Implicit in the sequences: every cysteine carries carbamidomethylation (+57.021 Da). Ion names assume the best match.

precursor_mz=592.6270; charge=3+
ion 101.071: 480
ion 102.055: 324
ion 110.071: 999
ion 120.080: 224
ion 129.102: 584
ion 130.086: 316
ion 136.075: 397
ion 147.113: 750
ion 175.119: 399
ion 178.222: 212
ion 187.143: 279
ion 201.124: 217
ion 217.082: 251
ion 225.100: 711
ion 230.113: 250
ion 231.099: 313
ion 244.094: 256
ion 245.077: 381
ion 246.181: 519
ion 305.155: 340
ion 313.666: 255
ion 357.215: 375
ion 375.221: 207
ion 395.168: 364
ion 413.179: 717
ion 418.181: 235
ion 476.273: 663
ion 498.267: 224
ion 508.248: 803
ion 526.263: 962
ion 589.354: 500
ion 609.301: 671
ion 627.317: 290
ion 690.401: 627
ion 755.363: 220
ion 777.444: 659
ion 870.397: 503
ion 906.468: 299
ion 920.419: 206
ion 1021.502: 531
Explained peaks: 101.071 is imm. Q, 102.055 is imm. E, 110.071 is imm. H, 129.102 is y1-H2O, 130.086 is y1-NH3, 147.113 is y1, 201.124 is int(SL), 217.082 is int(ES), 225.100 is b2, 230.113 is int(TQ), 231.099 is int(TE), 244.094 is int(QD), 245.077 is int(DE), 246.181 is y2, 305.155 is b6-H2O^2, 357.215 is y3-H2O, 375.221 is y3, 395.168 is b4-H2O, 413.179 is b4, 476.273 is y4, 498.267 is a5, 508.248 is b5-H2O, 526.263 is b5, 589.354 is y5, 609.301 is b6-H2O, 627.317 is b6, 690.401 is y6, 755.363 is b7, 777.444 is y7, 870.397 is b8, 906.468 is y8, 1021.502 is y9
Peptide: HSTSLTQDESTLTEVK [99%]
Modifications: none | Calculated mass: 1774.8585 Da | Error: +0.4 ppm | Bond coverage: 13 of 15 | Order not fixed by the main ion series: H1-S2, T3-S4

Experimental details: Conditions of this sample: run type: standard. Fragmented using HCD. The peptides are synthetic standards.